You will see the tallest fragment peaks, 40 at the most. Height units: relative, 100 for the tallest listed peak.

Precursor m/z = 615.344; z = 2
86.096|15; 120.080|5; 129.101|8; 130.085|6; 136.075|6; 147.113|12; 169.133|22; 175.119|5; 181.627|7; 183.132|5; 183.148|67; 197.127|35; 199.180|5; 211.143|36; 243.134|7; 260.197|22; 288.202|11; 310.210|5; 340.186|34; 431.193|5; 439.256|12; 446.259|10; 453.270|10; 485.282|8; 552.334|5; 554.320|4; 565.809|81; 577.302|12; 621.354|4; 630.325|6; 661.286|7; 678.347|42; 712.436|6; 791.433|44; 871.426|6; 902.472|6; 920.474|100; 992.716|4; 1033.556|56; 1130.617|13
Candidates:
1) VPIEITMGELK (99%)
Monoisotopic mass: 1228.6737 Da
Share of listed intensity explained: 89%
Observed mass: 1228.673 Da
Order not fixed by the main ion series: G8-E9
Identified fragments:
86.096	immonium L/I
129.101	y1-H2O
130.085	y1-NH3
147.113	y1
169.133	a2
183.148	internal PI-CO
197.127	b2
211.143	internal PI
243.134	internal IE
260.197	y2
310.210	b3
340.186	internal PIE
431.193	internal MGEL
439.256	b4
446.259	y4
453.270	internal PIEI
552.334	b5
554.320	internal PIEIT
565.809	y10 2+
577.302	y5
678.347	y6
791.433	y7
902.472	y8-H2O
920.474	y8
1033.556	y9
1130.617	y10

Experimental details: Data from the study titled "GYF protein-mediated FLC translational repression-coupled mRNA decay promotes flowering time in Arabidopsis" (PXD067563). This one is from Arabidopsis thaliana. Recorded for this sample: material: seedlings; time: 1 week old; genotype: wild type; treatment: GFP-Trap pull-down; extract: GFP-Trap immunoprecipitate, on-bead digest. Enzymatic digestion was performed using trypsin. The fragmentation method was HCD, and the measurements were made on Orbitrap Eclipse.